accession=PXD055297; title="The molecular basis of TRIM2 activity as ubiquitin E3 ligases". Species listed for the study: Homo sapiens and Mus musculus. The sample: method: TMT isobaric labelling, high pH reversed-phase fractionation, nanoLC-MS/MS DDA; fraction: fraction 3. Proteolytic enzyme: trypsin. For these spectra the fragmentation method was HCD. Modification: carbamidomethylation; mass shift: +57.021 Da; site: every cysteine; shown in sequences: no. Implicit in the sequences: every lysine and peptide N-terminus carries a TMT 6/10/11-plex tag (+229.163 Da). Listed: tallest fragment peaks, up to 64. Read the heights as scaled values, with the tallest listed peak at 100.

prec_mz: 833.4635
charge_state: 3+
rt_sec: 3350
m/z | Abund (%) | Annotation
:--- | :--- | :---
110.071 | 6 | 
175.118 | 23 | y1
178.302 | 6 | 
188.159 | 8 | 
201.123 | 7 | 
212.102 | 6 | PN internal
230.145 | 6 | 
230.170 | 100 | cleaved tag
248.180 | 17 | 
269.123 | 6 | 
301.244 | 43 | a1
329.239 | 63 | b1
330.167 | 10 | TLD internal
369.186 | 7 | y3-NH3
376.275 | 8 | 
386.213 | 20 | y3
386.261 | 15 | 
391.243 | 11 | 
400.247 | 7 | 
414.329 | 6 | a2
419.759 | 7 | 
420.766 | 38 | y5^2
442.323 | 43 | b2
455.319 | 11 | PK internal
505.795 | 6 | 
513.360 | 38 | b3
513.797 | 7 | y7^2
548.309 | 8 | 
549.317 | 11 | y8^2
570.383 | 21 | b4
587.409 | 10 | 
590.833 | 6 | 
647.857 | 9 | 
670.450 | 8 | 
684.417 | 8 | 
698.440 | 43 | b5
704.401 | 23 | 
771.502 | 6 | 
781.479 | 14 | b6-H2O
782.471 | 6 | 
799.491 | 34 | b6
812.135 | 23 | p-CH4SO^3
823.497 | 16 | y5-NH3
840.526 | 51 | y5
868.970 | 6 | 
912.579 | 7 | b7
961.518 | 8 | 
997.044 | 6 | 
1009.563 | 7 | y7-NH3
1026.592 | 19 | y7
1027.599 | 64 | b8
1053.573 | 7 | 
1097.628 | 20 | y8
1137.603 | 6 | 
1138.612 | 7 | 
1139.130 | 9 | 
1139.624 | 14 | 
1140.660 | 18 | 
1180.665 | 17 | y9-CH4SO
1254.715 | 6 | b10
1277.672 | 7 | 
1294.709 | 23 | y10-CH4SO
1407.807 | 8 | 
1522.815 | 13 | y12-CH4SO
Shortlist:
1. VLAGQTLDINM[Oxidation]AGEPKPNR (very strong, 99%)
Matched intensity: 73%
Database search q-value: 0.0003
Protein: RNA-binding protein Raly (Raly, Q64012)
Residues: 79-97
Protein's organism: Mus musculus